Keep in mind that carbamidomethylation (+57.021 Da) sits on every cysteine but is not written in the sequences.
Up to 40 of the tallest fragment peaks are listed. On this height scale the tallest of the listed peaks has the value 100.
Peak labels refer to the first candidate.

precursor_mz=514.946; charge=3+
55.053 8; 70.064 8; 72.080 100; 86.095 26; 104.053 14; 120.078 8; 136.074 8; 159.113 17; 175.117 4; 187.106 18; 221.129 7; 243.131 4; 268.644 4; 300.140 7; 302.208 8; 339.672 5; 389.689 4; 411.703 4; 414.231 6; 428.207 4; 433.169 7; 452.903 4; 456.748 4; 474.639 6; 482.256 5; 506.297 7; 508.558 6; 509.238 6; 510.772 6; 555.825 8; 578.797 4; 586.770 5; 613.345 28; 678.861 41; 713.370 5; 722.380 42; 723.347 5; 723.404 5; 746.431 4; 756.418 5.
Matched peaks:
70.064,Imm-P
72.080,Imm-V
86.095,Imm-L/I
104.053,Imm-M
159.113,a2
175.117,y1
187.106,b2
300.140,b3-H2O
433.169,b4
506.297,y8^2
555.825,y9^2
613.345,y10^2
678.861,y11^2
713.370,y12-H2O^2
722.380,y12^2
756.418,y6
First choice: VSMN(deam)VVRPWIANR - firm, 99%
Molecular formula: C68H111N21O18S
Explained intensity: 72%
Backbone bonds with an ion: 7 of 12
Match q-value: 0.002
Measured neutral mass: 1541.816 Da
Order taken from the database: V6-R7, P8-N12

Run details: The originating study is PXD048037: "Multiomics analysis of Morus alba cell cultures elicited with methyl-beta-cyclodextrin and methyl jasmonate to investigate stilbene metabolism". The specimen is from Morus alba. Recorded for this sample: material: suspension culture cells; extract: total protein, phenol extraction, tryptic digest. The peptides result from digestion with trypsin. The spectra come from 6550 iFunnel Q-TOF LC/MS, and fragmentation was by CID.